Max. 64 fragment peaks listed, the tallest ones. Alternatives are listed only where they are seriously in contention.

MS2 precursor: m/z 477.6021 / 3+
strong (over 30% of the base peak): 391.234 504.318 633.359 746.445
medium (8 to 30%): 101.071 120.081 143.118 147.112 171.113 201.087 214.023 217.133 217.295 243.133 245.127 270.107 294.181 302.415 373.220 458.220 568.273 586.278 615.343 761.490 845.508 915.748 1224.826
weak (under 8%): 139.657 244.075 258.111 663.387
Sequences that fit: {"VAEGTQVLELPFK": 0.99}
Mods: none
Calculated mass: 1429.7817 Da
Share of listed intensity explained: 78%
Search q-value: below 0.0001
Species: Homo sapiens
Observed mass: 1429.784 Da
Residues whose order the peaks leave open: V1-A2, E3-T5
Peak identities: 147.112 -> y1 | 294.181 -> y2 | 391.234 -> y3 | 504.318 -> y4 | 633.359 -> y5 | 746.445 -> y6 | 845.508 -> y7 | 171.113 -> b2 | 458.220 -> b5 | 586.278 -> b6 | 373.220 -> y3-H2O | 615.343 -> y5-H2O | 568.273 -> b6-H2O | 143.118 -> a2 | 201.087 -> internal AE | 217.133 -> internal PF-CO | 243.133 -> internal LE | 245.127 -> internal PF | 101.071 -> imm. Q | 120.081 -> imm. F

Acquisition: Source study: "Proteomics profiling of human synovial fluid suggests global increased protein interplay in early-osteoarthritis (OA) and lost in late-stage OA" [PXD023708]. Sample: Homo sapiens. Conditions of this sample: material: synovial fluid; clinical group: knee osteoarthritis. The enzyme used for digestion was trypsin. The instrument in this experiment was Q Exactive HF-X; ions were fragmented by HCD.